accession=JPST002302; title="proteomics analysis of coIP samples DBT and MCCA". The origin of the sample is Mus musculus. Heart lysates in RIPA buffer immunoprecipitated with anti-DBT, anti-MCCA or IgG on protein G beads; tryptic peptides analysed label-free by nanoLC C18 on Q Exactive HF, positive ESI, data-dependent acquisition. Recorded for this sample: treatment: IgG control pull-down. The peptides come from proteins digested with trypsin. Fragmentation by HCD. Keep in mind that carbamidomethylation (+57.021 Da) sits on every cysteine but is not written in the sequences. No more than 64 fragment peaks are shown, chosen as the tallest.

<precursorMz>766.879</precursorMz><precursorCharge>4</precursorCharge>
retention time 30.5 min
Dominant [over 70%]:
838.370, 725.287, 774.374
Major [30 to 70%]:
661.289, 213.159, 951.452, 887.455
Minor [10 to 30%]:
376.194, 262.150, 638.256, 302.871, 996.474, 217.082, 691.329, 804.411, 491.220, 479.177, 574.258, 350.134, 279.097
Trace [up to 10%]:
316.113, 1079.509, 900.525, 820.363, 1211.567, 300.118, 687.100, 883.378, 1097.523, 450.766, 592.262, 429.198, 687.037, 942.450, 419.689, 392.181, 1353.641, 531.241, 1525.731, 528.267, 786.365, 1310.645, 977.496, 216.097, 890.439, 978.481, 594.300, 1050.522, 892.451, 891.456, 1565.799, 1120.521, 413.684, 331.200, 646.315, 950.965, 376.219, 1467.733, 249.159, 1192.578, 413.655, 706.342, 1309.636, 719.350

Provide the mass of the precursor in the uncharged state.
The m/z less the proton mass (1.00728), all multiplied by 4, is 3063.487 Da.

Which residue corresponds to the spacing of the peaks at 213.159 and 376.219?
The gap comes to 163.060. The residue that fits is tyrosine (Y), residue mass 163.063.

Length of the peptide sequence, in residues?
Its length is 27 residues.

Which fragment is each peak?
262.150 y2 +SR; 376.194 y3 +N; 491.220 y4 +D; 638.256 y5 +M[Oxidation]; 725.287 y6 +S; 838.370 y7 +L; 419.689 y7^2; 951.452 y8 +I; 1050.522 y9 +V; 213.159 b2 +VL; 376.219 b3 +Y; 691.329 b6 +DAE; 804.411 b7 +I; 950.965 b17^2; 574.258 y5-64; 661.289 y6-64; 774.374 y7-64; 820.363 y7-18; 887.455 y8-64; 1565.799 b14-18; 942.450 b17-17^2; 216.097 internal SQ; 217.082 internal TD; 279.097 internal YD; 316.113 internal DAE; 350.134 internal YDA; 392.181 internal LYD; 429.198 internal DAEI; 479.177 internal YDAE

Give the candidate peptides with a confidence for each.
VLYDAEISQIHQSVTDTNVILSM[Oxidation]DNSR
Certainty: secure

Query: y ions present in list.
y2, y3, y4, y5, y6, y7, y8 and y9.

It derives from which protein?
Keratin, type II cytoskeletal 2 epidermal (KRT2, P35908, Homo sapiens), residues 315 to 341.

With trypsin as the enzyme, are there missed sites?
No missed cleavages.